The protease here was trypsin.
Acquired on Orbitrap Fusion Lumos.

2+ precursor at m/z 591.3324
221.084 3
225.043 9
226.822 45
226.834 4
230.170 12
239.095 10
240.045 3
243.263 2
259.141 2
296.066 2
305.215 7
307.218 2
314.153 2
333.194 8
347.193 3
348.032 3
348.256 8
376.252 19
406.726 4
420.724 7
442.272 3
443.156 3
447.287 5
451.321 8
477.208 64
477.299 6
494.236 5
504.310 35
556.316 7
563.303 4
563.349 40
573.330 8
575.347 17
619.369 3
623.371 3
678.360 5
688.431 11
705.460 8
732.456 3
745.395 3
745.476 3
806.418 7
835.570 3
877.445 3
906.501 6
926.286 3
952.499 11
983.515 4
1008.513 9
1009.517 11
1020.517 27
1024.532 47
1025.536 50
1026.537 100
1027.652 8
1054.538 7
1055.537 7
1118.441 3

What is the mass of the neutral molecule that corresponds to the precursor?
M = (m/z − 1.00728) × 2 = 1180.650 Da.

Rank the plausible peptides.
[+304.2071]-AQALW[+31.9898]TR - 90%

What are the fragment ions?
477.208 = y3-NH3, 504.310 = b2, 376.252 = b1, 575.347 = b3, 688.431 = b4, 348.256 = a1, 305.215 = intact tag, 806.418 = y6, 906.501 = b5, 494.236 = y3, 678.360 = y5, 259.141 = y2-NH3

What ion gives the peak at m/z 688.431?
The ion b4 accounts for m/z 688.431: the first 4 residues (AQAL), charge 1+.

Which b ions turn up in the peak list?
b1, b2, b3, b4 and b5.